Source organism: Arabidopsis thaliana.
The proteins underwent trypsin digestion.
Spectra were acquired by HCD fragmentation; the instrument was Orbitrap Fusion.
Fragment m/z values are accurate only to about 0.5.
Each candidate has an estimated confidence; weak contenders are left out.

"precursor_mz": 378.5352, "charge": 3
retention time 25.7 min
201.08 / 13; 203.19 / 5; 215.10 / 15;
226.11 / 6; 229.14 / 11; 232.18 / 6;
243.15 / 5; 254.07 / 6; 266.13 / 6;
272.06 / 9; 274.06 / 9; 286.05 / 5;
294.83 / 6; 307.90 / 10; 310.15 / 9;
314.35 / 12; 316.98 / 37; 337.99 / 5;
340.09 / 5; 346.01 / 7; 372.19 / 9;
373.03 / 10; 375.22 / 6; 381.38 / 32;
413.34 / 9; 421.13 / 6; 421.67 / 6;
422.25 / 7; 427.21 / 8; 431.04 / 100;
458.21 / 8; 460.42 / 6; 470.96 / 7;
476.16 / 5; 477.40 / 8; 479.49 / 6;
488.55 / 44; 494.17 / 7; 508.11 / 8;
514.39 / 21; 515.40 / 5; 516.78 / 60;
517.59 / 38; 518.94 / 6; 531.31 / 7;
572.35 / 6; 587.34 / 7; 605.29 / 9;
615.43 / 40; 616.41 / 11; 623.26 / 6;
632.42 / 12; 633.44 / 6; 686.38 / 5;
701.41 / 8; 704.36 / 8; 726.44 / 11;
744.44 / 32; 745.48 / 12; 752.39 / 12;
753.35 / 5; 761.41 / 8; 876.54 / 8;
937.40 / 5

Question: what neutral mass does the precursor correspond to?
1132.584 Da, found by subtracting 1.00728 from the m/z and multiplying the difference by 3.

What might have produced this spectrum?
TGDVETSLRR (99%)

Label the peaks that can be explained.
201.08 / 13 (none); 203.19 / 5 (none); 215.10 / 15 (none);
226.11 / 6 (none); 229.14 / 11 (none); 232.18 / 6 (none);
243.15 / 5 (none); 254.07 / 6 (none); 266.13 / 6 (none);
272.06 / 9 (none); 274.06 / 9 (b3); 286.05 / 5 (none);
294.83 / 6 (none); 307.90 / 10 (y5-H2O 2+); 310.15 / 9 (none);
314.35 / 12 (none); 316.98 / 37 (y5 2+); 337.99 / 5 (none);
340.09 / 5 (none); 346.01 / 7 (none); 372.19 / 9 (none);
373.03 / 10 (none); 375.22 / 6 (none); 381.38 / 32 (y6 2+);
413.34 / 9 (none); 421.13 / 6 (none); 421.67 / 6 (none);
422.25 / 7 (none); 427.21 / 8 (y3-NH3); 431.04 / 100 (y7 2+);
458.21 / 8 (none); 460.42 / 6 (none); 470.96 / 7 (none);
476.16 / 5 (none); 477.40 / 8 (none); 479.49 / 6 (none);
488.55 / 44 (y8 2+); 494.17 / 7 (none); 508.11 / 8 (none);
514.39 / 21 (none); 515.40 / 5 (none); 516.78 / 60 (y9 2+);
517.59 / 38 (none); 518.94 / 6 (none); 531.31 / 7 (y4);
572.35 / 6 (none); 587.34 / 7 (none); 605.29 / 9 (none);
615.43 / 40 (none); 616.41 / 11 (none); 623.26 / 6 (none);
632.42 / 12 (y5); 633.44 / 6 (y5 13C); 686.38 / 5 (none);
701.41 / 8 (none); 704.36 / 8 (none); 726.44 / 11 (none);
744.44 / 32 (none); 745.48 / 12 (none); 752.39 / 12 (none);
753.35 / 5 (none); 761.41 / 8 (y6); 876.54 / 8 (none);
937.40 / 5 (none)

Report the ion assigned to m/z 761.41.
Identity of m/z 761.41: y6 - the last 6 residues (ETSLRR), charge 1+.

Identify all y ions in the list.
y4, y5, y6, y7, y8 and y9.